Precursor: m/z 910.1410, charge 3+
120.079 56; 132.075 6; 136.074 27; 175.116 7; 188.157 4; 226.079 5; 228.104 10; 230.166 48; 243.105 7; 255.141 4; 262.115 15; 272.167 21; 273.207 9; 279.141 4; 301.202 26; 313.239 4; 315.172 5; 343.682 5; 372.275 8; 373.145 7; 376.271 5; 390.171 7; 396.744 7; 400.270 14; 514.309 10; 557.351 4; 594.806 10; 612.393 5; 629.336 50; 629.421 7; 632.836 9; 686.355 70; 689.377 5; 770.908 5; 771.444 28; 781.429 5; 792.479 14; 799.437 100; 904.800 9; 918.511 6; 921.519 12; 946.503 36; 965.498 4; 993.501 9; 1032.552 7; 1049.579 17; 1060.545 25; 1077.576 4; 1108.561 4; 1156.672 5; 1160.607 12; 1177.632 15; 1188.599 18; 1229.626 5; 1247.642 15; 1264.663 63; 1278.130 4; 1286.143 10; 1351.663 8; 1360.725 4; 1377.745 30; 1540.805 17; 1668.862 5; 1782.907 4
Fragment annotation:
  120.079 imm F
  136.074 imm Y
  175.116 y1
  230.166 tag ion
  243.105 int(NQ)
  255.141 y2-NH3
  262.115 int(FN)
  272.167 y2
  273.207 a1
  301.202 b1
  372.275 a2
  390.171 int(FNQ)
  396.744 y4²⁺
  400.270 b2
  514.309 b3
  612.393 y3-NH3
  629.336 b4
  629.421 y3
  632.836 y8²⁺
  686.355 b5
  689.377 y9²⁺
  770.908 y10²⁺
  771.444 a6
  781.429 b6-H2O
  792.479 y4
  799.437 b6
  918.511 a7
  921.519 y5
  946.503 b7
  965.498 y13²⁺
  1032.552 y6-NH3
  1049.579 y6
  1060.545 b8
  1160.607 y7-NH3
  1177.632 y7
  1188.599 b9
  1247.642 y8-NH3
  1264.663 y8
  1351.663 b10
  1360.725 y9-NH3
  1377.745 y9
  1540.805 y10
  1668.862 y11
  1782.907 y12
Putative IDs:
1. [TMT6plex]-AVNDGLFNQYISQQEYK[TMT6plex]PR - almost certain, 99%
Modifications: a TMT 6/10/11-plex tag on the N-terminus and a TMT 6/10/11-plex tag on K17; Chemical formula: C117[13C]8H192N30[15N]2O36; Monoisotopic mass: 2727.4386 Da; Explained intensity: 88%; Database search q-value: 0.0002; Neutral mass: 2727.401 Da; Order not fixed by the main ion series: none

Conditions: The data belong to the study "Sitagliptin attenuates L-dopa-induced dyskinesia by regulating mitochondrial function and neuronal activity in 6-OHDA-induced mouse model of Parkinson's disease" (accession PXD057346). Species of origin: Mus musculus. Conditions of this sample: run type: fraction series; material: striatum; mixed conditions: vehicle + L-dopa and sitagliptin + L-dopa; fraction: fraction 09. Proteins were digested with trypsin. Instrument used: Orbitrap Exploris 240. Fragmentation used: HCD.